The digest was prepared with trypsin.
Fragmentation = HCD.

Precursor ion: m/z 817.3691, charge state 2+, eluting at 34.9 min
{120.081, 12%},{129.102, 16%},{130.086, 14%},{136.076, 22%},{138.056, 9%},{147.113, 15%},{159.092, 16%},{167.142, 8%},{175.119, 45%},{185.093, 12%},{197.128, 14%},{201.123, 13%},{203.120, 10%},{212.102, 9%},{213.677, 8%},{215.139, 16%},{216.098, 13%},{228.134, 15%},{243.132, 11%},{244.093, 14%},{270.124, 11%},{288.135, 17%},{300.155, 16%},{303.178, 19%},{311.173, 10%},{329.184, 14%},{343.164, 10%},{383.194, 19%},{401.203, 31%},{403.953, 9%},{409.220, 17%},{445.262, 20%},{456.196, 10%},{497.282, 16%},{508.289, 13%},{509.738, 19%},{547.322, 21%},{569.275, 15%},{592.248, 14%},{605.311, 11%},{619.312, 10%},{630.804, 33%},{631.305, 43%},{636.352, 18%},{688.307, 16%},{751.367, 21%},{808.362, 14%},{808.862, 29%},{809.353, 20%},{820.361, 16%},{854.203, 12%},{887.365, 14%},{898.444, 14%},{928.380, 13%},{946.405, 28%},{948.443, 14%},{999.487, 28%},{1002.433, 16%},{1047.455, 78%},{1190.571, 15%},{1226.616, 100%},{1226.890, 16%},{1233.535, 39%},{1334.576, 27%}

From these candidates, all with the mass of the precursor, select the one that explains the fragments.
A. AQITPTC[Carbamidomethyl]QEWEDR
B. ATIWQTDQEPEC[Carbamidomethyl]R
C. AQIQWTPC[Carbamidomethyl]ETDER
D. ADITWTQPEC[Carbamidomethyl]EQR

D
b and y ions that find a matching peak: 1 for A, 1 for B, 1 for C and 9 for D.

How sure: 0.99
Explained peaks:
y8: 1047.455
y1: 175.119
y9: 1233.535
b4: 401.203
p-NH3++: 808.862
y7: 946.405
y10: 1334.576
y2: 303.178
b4-H2O: 383.194
b3: 300.155
Imm-W: 159.092
b5-H2O: 569.275
y4: 592.248
p-H2O++: 808.362